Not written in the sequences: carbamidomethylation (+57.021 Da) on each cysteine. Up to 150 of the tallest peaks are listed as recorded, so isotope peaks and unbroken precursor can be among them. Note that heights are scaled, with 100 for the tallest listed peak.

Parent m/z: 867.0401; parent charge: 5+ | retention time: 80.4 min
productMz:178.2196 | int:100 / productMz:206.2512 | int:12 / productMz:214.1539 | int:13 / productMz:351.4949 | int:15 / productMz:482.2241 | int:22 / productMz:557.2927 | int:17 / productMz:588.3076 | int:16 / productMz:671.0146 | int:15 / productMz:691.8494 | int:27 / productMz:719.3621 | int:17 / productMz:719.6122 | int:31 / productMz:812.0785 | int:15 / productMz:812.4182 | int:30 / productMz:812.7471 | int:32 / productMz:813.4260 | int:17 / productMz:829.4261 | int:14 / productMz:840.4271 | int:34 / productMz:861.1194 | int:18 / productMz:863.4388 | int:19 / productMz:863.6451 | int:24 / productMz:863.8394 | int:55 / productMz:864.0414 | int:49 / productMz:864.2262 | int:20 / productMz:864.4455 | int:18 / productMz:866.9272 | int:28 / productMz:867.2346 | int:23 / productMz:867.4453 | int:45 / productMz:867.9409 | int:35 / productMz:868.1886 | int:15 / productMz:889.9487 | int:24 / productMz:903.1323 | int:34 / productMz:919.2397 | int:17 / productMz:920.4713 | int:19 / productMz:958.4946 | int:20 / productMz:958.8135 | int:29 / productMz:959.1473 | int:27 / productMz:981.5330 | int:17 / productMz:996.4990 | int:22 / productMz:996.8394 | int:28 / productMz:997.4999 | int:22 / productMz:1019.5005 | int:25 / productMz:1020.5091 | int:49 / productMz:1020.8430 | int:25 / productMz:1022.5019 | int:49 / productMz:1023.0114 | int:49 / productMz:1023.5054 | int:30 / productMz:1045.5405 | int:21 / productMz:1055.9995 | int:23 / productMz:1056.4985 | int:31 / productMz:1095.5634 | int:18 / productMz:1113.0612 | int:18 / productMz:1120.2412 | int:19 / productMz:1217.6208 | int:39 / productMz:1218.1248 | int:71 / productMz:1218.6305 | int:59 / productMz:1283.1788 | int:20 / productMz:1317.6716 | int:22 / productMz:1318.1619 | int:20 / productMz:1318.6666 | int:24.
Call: QLQEYLAQGK(+114.04)AGGPAAAEPLLAAEKAEEPGDRPAEEWLGR
Conf.: tentative, 60%
Alternative assignments: anything else (tentative, 40%)
Peak assignments:
y22^2+ 13C	1218.1248
y22^2+ 13C2	1218.6305
p-17^5+ 13C	863.8394
p-17^5+ 13C2	864.0414
y18^2+	1020.5091
y22^2+	1217.6208
b16-18^2+	840.4271
y22^3+ 13C2	812.7471
y19^2+ 13C	1056.4985
y22^3+ 13C	812.4182
y29^3+ 13C	996.8394
y12^2+	691.8494
y24^2+ 13C2	1318.6666
p-17^5+	863.6451
y19^2+	1055.9995
y29^3+	996.4990
b4-17	482.2241
y24^2+	1317.6716
b20-18^2+	1045.5405
y24^2+ 13C	1318.1619
y27^3+	958.4946
p-18^5+	863.4388
y9-18	1095.5634
y9^2+	557.2927
y22^3+	812.0785
a2	214.1539

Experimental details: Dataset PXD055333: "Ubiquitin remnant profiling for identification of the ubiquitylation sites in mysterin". Source organism: Homo sapiens. Conditions of this sample: strain: HEK293T; material: cells; genotype: mysterin RING finger and RZ finger mutant (H4014N/H4509A) overexpression; extract: K-ε-GG ubiquitin remnant peptide enrichment. Digestion was done with trypsin. MS instrument: Orbitrap Fusion Lumos | fragmentation: HCD.